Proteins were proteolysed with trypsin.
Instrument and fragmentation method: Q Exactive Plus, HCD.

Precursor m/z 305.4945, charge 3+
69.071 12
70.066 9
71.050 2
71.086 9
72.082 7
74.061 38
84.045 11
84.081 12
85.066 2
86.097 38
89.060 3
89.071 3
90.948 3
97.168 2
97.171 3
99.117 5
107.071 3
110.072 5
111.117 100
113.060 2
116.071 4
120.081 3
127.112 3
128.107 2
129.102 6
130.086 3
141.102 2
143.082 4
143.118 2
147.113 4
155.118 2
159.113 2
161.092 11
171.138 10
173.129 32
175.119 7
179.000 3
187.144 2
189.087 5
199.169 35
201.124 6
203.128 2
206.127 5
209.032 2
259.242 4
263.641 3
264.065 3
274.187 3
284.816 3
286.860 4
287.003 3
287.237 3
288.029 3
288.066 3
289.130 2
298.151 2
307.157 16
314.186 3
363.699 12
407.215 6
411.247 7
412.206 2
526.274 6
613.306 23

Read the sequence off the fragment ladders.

The precursor, m/z 305.4945 with charge state 3+, has neutral mass 913.462 Da.

With water plus a proton (19.018) as the starting point, the y ladder from the C-terminus reads:
y1 175.119: +156.101 = R
y2 274.187: +99.068 = V
y3 411.247: +137.060 = H
y4 526.274: +115.027 = D
y5 613.306: +87.032 = S
Subtracting the last y ion from MH+: 301.16 = a gap, not read here

What the steps support is [gap 301.16]SDHVR; they leave the rest open.

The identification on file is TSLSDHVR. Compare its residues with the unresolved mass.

301.16 Da is TSL, whose residues add up to 301.164.
Total: 913.462 Da calculated, 913.462 Da from the precursor.

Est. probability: 0.99
Ion assignments:
y1 +R: 175.119
y2 +V: 274.187
y3 +H: 411.247
y3^2: 206.127
y4 +D: 526.274
y4^2: 263.641
y5 +S: 613.306
y5^2: 307.157
y6^2 +L: 363.699
y7^2 +S: 407.215
b2 +TS: 189.087
y5-18^2: 298.151
a1: 74.061
a2: 161.092
V immonium: 72.082
L/I immonium: 86.097
H immonium: 110.072